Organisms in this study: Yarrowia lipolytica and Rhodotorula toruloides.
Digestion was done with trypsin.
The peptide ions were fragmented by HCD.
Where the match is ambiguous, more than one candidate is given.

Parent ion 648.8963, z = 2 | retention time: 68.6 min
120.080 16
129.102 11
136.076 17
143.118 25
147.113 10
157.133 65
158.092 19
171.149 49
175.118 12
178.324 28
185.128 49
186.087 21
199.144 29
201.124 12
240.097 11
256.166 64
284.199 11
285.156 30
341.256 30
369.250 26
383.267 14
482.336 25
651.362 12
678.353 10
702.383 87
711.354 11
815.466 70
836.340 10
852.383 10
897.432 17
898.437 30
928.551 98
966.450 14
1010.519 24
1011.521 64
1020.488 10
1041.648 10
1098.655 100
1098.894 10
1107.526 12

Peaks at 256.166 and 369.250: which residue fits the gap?
The gap is 113.084, which matches leucine or isoleucine (L/I), residue mass 113.084.

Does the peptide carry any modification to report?
The answer is no.

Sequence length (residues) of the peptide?
The peptide has 12 residues.

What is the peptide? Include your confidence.
VVGILLGQELQK (confidence 99%)

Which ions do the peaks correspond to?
{"y10": 1098.655, "y8": 928.551, "y6": 702.383, "y7": 815.466, "b3": 256.166, "a2": 171.149, "a4": 341.256, "b2": 199.144, "b4": 369.250, "b5": 482.336, "internal GQ": 186.087, "internal GQ-CO": 158.092, "internal VGIL": 383.267, "y1-H2O": 129.102, "internal GIL": 284.199, "y1": 147.113}